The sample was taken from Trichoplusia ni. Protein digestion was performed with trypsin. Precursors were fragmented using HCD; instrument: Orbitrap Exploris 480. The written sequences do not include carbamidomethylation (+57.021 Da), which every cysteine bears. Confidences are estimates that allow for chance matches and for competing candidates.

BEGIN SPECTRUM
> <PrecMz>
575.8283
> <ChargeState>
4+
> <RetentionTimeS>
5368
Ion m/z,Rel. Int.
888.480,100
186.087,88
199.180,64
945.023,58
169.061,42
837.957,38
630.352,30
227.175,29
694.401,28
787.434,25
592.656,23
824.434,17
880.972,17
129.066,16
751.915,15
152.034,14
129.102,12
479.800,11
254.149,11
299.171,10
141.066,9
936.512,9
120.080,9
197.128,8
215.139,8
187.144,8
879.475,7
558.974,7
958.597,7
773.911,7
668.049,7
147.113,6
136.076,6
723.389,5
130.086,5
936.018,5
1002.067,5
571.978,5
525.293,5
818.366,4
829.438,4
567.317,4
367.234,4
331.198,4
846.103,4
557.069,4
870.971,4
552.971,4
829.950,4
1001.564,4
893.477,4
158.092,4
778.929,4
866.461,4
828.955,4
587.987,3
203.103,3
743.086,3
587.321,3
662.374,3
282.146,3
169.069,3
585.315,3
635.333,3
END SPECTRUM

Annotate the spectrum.
147.113 y1+; 958.597 y7+; 479.800 y7++; 630.352 y9++; 694.401 y10++; 751.915 y11++; 787.434 y12++; 525.293 y12+++; 837.957 y13++; 558.974 y13+++; 888.480 y14++; 592.656 y14+++; 945.023 y15++; 1001.564 y16++; 668.049 y16+++; 186.087 b2+; 299.171 b3+; 129.102 y1-H2O+; 130.086 y1-NH3+; 828.955 y13-H2O++; 829.438 y13-NH3++; 879.475 y14-H2O++; 936.018 y15-H2O++; 936.512 y15-NH3++; 169.061 b2-NH3+; 282.146 b3-NH3+; 158.092 a2+; 187.144 internal IT-CO; 197.128 internal IT-H2O; 199.180 internal II-CO; 203.103 internal TT; 215.139 internal IT; 227.175 internal II; 1002.067 y16++ isotope

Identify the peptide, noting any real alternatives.
#1 GQIIITTADKWDILSRRWK	99%

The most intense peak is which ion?
At m/z 888.480 the ion is y14++, which denotes the last 14 residues (TTADKWDILSRRWK), charge 2+.

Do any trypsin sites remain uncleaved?
The sequence shows 3: after K10, R16 and R17.

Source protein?
U5 small nuclear ribonucleoprotein 200 kDa helicase (LOC113505650, A0A7E5WTU0), residues 1425 to 1443.